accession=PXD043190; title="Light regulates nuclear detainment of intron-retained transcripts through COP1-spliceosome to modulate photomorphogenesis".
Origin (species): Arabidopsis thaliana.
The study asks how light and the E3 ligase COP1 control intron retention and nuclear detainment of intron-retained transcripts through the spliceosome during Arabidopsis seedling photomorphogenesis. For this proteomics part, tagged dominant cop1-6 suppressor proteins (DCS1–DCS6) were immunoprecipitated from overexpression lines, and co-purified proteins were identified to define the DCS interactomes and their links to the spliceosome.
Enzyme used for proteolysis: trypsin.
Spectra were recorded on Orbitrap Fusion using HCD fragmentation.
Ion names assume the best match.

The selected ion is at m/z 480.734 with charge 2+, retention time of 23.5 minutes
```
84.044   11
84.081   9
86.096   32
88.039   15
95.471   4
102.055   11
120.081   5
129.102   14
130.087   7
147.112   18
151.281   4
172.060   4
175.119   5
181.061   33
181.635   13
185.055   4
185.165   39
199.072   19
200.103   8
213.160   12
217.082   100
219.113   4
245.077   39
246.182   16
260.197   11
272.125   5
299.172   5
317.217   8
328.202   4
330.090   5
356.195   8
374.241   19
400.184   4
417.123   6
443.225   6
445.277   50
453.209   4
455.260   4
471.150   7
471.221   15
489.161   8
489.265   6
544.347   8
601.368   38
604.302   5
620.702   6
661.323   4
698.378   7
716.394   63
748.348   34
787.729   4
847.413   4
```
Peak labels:
y1 +K 147.112
y2 +V 246.182
y3 +A 317.217
y4 +G 374.241
y5 +A 445.277
y6 +V 544.347
y7 +G 601.368
y8 +D 716.394
b2 +DE 245.077
b4 +DG 417.123
y1-H2O 129.102
y1-NH3 130.087
y8-H2O 698.378
a1 88.039
a2 217.082
AGA internal 200.103
DGV internal 272.125
VAGA internal 299.172
immonium E-H2O 84.044
immonium K-NH3 84.081
immonium E 102.055
Match: DEDGVAGAVK
Certainty: 0.99
PTMs: none
Chemical formula: C39H65N11O17
Monoisotopic mass: 959.4560 Da
Intensity explained: 59%
Bond coverage: 8 of 9
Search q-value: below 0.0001